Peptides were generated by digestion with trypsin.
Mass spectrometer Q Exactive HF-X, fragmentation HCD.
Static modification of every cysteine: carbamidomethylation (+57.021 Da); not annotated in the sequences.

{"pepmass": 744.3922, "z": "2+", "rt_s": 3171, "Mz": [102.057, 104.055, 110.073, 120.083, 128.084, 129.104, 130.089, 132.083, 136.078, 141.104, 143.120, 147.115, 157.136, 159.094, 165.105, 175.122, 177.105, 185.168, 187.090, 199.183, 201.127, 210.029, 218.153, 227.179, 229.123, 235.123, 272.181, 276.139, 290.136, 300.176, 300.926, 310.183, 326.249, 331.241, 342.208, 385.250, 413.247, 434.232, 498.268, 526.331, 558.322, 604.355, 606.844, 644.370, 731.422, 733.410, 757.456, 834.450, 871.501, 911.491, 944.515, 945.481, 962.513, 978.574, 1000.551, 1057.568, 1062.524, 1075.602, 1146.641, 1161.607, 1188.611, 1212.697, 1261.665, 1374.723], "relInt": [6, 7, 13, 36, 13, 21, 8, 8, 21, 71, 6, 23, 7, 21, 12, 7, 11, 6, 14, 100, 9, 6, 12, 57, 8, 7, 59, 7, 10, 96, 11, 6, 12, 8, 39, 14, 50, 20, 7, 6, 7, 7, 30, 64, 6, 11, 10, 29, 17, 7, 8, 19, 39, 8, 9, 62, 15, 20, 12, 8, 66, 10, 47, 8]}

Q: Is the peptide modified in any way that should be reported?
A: Nope.

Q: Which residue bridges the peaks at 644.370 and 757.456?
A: Gap of 113.086 observed, consistent with residue mass 113.084 for leucine or isoleucine (L/I).

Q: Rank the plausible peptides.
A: IWMGENLPISAEK
Confidence in the match: very likely

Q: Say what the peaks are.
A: 102.06 imm(E), 104.06 imm(M), 129.10 y1-H2O, 130.09 y1-NH3, 147.12 y1, 159.09 imm(W), 272.18 a2, 300.18 b2, 434.23 y4, 644.37 y6, 757.46 y7, 871.50 y8, 1000.55 y9, 1057.57 y10, 1188.61 y11
Likely also present: IIDAIQTECLLAK/2 at m/z 744.42, with 218.15 y2, 227.18 b2, 331.24 y3, 342.21 b3, 413.25 b4, 526.33 b5, 604.36 y5, 834.45 y7, 962.51 y8, 1075.60 y9, 1146.64 y10, 1261.67 y11